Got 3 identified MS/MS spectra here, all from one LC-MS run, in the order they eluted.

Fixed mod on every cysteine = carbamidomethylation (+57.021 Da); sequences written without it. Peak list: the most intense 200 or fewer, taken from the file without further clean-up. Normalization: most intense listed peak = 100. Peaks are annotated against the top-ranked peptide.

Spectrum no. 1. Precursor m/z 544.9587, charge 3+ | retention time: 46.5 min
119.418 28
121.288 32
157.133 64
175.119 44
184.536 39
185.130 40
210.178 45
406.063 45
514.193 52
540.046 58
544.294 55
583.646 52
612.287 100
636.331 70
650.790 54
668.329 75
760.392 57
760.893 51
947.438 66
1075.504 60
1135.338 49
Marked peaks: 175.119 y1, 947.438 y8, 668.329 y11^2, 760.392 y13^2, 185.130 b2, 636.331 y11-64^2, 157.133 a2, 760.893 y13^2 13C
Proposed sequence: LAILM[+15.9949]KTAEENLDR
Confidence: 0.90
Could also be: none in contention
Monoisotopic mass: 1631.8553 Da
Explained intensity: 41%
Bond coverage: 5 of 13
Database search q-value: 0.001
Stretches of unproven order: L4-K6, T7-D13

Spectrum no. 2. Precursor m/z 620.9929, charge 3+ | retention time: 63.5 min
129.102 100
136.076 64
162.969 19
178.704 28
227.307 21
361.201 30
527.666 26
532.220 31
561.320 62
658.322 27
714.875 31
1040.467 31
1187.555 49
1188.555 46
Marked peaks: 361.201 y2, 561.320 y4, 1040.467 y8, 1187.555 y9, 658.322 y10^2, 714.875 y11^2, 129.102 a2, 136.076 immonium Y, 1188.555 y9 13C
Proposed sequence: GVYLLKFDNSYSLWR
Confidence: 0.90
Could also be: none in contention
Monoisotopic mass: 1859.9570 Da
Explained intensity: 78%
Bond coverage: 6 of 14
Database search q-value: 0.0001
Stretches of unproven order: G1-L4, D8-Y11, S12-L13, W14-R15

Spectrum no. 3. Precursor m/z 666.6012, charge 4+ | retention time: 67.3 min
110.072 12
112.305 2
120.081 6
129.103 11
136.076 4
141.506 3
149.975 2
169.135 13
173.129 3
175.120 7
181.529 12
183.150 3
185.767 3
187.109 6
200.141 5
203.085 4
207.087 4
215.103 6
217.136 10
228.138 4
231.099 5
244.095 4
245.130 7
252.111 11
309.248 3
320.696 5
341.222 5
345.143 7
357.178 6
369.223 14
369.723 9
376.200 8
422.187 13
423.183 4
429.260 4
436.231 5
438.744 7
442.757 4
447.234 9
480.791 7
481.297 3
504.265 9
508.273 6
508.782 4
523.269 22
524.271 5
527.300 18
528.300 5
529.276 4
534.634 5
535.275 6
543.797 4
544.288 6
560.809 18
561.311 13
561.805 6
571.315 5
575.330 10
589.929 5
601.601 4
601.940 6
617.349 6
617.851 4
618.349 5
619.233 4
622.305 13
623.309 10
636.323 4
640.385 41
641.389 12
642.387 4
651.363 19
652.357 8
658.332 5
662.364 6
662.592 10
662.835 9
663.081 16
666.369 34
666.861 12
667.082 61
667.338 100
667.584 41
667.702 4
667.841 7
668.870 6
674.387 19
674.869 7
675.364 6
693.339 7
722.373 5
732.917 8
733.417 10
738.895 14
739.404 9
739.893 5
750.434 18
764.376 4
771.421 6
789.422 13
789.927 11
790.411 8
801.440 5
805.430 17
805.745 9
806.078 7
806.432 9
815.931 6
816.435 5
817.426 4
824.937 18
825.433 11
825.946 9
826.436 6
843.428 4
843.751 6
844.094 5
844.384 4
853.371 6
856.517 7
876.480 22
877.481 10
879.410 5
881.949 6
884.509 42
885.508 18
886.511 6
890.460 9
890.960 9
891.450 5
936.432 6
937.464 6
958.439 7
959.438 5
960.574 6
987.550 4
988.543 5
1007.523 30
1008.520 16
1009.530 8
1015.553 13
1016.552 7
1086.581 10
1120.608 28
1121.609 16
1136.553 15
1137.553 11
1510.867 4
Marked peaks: 175.120 y1, 376.200 y4, 447.234 y5, 575.330 y6, 876.480 y9, 438.744 y9^2, 1007.523 y10, 504.265 y10^2, 1120.608 y11, 560.809 y11^2, 617.349 y12^2, 738.895 y14^2, 789.422 y15^2, 824.937 y16^2, 890.460 y17^2, 527.300 b4, 640.385 b5, 320.696 b5^2, 369.223 b6^2, 884.509 b7, 442.757 b7^2, 1015.553 b8, 508.273 b8^2, 1086.581 b9, 543.797 b9^2, 245.130 y2-17, 815.931 y16-18^2, 881.949 y17-17^2, 856.517 a7, 987.550 a8, 200.141 int KA, 203.085 int MA, 228.138 int NI, 231.099 int TE, 244.095 int EN, 341.222 int NII, 345.143 int TEN, 357.178 int ENI, 429.260 int IIMA, 120.081 immonium F, 369.723 b6^2 13C, 528.300 b4 13C, 561.311 y11^2 13C, 617.851 y12^2 13C, 618.349 y12^2 13C2, 641.389 b5 13C, 642.387 b5 13C2, 789.927 y15^2 13C, 816.435 y16-18^2 13C, 825.433 y16^2 13C, 877.481 y9 13C, 885.508 b7 13C, 886.511 b7 13C2, 890.960 y17^2 13C, 1008.520 y10 13C, 1009.530 y10 13C2, 1016.552 b8 13C, 1121.609 y11 13C
Proposed sequence: IRQELPFMATENIIMAMVKAGGSR
Confidence: 0.99
Could also be: none in contention
Monoisotopic mass: 2662.3757 Da
Explained intensity: 41%
Bond coverage: 15 of 23
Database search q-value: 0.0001
Stretches of unproven order: I1-E4, E11-N12, A16-V18, G21-S23

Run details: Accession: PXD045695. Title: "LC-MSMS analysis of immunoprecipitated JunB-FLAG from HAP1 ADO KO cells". Source species: Homo sapiens. The study asks whether N-terminal cysteine proteins are acetylated by NatA or oxidised by the oxygen-sensing enzyme ADO. Here, FLAG-tagged JunB was immunoprecipitated from ADO knockout HAP1 cells treated with control siRNA or siRNA against NAA10 or NAA20, with two biological replicates each. The JunB N-terminal acetylation status was then determined by LC-MS/MS. Experimental condition: strain: HAP1; material: cells; genotype: ADO knockout, transfected with JUNB-FLAG plasmid; health: chronic myelogenous leukemia derived cell line; treatment: non-targeting control siRNA; dose: 25 nM siRNA; medium: IMDM; extract: JUNB-FLAG immunoprecipitation (Flag-Trap), Arg-C digest. Peptides were fragmented with HCD and the spectra were recorded on Orbitrap Eclipse.